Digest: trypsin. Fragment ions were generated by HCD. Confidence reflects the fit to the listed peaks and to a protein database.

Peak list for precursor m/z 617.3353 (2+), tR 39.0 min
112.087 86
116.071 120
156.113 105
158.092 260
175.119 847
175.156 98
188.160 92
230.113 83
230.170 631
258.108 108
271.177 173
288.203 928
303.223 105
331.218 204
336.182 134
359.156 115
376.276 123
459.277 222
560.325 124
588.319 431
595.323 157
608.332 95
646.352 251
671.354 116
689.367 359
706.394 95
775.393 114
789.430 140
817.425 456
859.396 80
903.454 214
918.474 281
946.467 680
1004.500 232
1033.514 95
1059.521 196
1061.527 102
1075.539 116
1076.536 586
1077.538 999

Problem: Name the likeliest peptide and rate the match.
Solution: [+229.1629]-TQETQEIR (99%)

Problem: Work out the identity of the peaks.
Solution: 112.087 Imm-R-NH3; 158.092 y1-NH3; 175.119 y1; 230.113 internal-TQ; 230.170 intact tag; 258.108 internal-QE; 271.177 y2-NH3; 288.203 y2; 303.223 a1; 331.218 b1; 359.156 internal-QET; 459.277 b2; 560.325 a3; 588.319 b3; 608.332 p-H2O 2+; 646.352 y5; 671.354 b4-H2O; 689.367 b4; 775.393 y6; 789.430 a5; 817.425 b5; 903.454 y7; 918.474 a6; 946.467 b6

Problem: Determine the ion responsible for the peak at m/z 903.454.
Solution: The ion observed at m/z 903.454 is y7. It represents the last 7 residues (QETQEIR), charge 1+.